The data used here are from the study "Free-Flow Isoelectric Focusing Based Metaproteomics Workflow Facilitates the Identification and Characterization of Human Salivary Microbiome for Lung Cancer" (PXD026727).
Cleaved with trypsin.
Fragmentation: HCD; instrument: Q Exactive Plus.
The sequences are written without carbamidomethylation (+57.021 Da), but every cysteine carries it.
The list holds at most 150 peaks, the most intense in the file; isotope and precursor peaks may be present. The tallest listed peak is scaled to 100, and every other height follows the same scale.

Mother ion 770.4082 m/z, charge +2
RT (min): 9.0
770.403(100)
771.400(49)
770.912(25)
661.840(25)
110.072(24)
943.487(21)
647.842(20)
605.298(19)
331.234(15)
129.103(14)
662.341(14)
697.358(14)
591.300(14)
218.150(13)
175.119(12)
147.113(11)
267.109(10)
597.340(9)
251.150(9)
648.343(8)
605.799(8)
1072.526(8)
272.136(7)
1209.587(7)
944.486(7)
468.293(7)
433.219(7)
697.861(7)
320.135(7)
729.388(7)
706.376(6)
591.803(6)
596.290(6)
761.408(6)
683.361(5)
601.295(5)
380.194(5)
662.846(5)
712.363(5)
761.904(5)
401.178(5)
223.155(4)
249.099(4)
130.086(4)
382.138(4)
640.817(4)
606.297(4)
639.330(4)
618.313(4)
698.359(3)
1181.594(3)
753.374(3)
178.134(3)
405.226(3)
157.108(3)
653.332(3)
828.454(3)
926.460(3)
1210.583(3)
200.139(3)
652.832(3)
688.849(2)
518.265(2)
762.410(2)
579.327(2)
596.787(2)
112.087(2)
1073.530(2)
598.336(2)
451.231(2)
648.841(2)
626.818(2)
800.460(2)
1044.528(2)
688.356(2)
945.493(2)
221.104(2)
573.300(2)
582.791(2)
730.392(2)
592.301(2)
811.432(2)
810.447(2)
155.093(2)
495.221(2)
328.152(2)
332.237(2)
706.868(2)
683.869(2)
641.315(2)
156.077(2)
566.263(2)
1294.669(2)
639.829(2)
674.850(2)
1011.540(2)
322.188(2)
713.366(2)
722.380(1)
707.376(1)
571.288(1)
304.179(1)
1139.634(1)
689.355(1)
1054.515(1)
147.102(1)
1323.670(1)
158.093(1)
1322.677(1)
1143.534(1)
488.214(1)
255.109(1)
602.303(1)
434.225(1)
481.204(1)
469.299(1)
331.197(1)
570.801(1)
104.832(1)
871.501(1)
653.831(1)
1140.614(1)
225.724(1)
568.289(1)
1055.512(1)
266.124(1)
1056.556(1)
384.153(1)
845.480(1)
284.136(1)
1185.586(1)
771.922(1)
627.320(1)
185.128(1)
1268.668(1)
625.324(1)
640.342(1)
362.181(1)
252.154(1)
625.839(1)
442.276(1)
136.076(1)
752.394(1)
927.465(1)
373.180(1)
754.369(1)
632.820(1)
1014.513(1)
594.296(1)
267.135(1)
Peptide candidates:
  RDESLKVDEHLAK [very strong]
Chemical formula: C65H110N20O23; Theoretical neutral mass: 1538.8053 Da; Mass error: -2.2 ppm; Matched intensity: 71%; Cleavages seen: 11 of 12; Measured neutral mass: 1538.802 Da
Ions assigned:
* 110.07 = Imm-H
* 112.09 = Imm-R-NH3
* 129.10 = y1-H2O
* 130.09 = y1-NH3
* 147.11 = y1
* 185.13 = internal LA
* 200.14 = y2-H2O
* 218.15 = y2
* 223.16 = internal HL-CO
* 249.10 = internal EH-H2O
* 251.15 = internal HL
* 252.15 = internal HL isotope
* 255.11 = b2-NH3
* 267.11 = internal EH
* 272.14 = b2
* 322.19 = internal HLA
* 331.23 = y3
* 332.24 = y3 isotope
* 362.18 = internal EHL-H2O
* 373.18 = a3
* 380.19 = internal EHL
* 382.14 = internal DEH
* 384.15 = b3-NH3
* 401.18 = b3
* 451.23 = internal EHLA
* 468.29 = y4
* 469.30 = y4 isotope
* 481.20 = internal VDEH
* 488.21 = b4
* 495.22 = internal DEHL
* 573.30 = a5
* 579.33 = y5-H2O
* 596.29 = b10-H2O++
* 596.79 = b10-H2O++ isotope
* 597.34 = y5
* 598.34 = y5 isotope
* 601.30 = b5
* 602.30 = b5 isotope
* 605.30 = b10++
* 605.80 = b10++ isotope
* 606.30 = b10++ 2nd isotope
* 625.84 = y11-H2O++
* 652.83 = b11-H2O++
* 653.33 = b11-NH3++
* 653.83 = b11-NH3++ isotope
* 661.84 = b11++
* 662.34 = b11++ isotope
* 662.85 = b11++ 2nd isotope
* 683.36 = y12-H2O++
* 683.87 = y12-H2O++ isotope
* 688.36 = b12-H2O++
* 688.85 = b12-NH3++
* 689.36 = b12-NH3++ isotope
* 697.36 = b12++
* 697.86 = b12++ isotope
* 698.36 = b12++ 2nd isotope
* 712.36 = y6
* 713.37 = y6 isotope
* 729.39 = b6
* 730.39 = b6 isotope
* 761.41 = precursor-H2O++
* 761.90 = precursor-H2O++ isotope
* 762.41 = precursor-H2O++ 2nd isotope
* 770.40 = precursor++
* 770.91 = precursor++ isotope
* 800.46 = a7
* 810.45 = b7-H2O
* 811.43 = y7
* 828.45 = b7
* 926.46 = b8-NH3
* 927.47 = b8-NH3 isotope
* 943.49 = b8
* 944.49 = b8 isotope
* 945.49 = b8 2nd isotope
* 1044.53 = a9
* 1054.52 = b9-H2O
* 1055.51 = b9-H2O isotope
* 1072.53 = b9
* 1073.53 = b9 isotope
* 1139.63 = y10
* 1181.59 = a10
* 1209.59 = b10
* 1210.58 = b10 isotope
* 1294.67 = a11
* 1322.68 = b11
* 1323.67 = b11 isotope